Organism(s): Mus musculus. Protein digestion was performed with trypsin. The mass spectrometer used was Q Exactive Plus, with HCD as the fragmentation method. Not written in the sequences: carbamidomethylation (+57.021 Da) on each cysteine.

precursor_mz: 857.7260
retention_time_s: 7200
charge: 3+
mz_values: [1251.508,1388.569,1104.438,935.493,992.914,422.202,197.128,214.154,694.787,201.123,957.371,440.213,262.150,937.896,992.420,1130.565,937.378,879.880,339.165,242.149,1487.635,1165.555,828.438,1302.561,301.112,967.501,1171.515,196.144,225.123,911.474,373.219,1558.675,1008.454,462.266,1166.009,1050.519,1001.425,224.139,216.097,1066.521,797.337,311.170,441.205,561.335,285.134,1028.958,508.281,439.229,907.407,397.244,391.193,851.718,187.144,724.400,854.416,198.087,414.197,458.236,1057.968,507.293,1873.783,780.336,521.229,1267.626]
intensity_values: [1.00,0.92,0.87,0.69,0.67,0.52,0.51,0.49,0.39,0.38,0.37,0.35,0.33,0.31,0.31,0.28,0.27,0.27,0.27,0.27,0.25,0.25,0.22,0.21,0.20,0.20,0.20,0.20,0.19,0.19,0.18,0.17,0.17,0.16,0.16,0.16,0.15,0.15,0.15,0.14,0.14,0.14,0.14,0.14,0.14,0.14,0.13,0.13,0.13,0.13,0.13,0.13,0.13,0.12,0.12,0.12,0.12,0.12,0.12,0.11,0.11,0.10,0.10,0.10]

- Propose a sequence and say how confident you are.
  #1 QLNTIQN[Deamidated]AEAVHFFCNYEESR	0.98

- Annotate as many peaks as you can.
  1251.508 y9 | 1388.569 y10 | 1104.438 y8 | 992.914 y16-NH3^2+ | 214.154 a2 | 694.787 y10^2+ | 957.371 y7 | 440.213 b4-NH3 | 262.150 y2 | 992.420 y16-H2O^2+ | 879.880 y14^2+ | 339.165 b3-NH3 | 242.149 b2 | 1487.635 y11 | 225.123 b2-NH3 | 1558.675 y12 | 1001.425 y16^2+ | 224.139 b2-H2O | 216.097 internal-NT | 1066.521 b10-H2O | 797.337 y6 | 285.134 internal-HF | 439.229 b4-H2O | 391.193 y3 | 851.718 parent-H2O^3+ | 198.087 internal-NT-H2O | 1057.968 y17^2+ | 1873.783 y15

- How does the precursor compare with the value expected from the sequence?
  Taking 857.7238 as the calculated m/z, the error equals +2.6 ppm.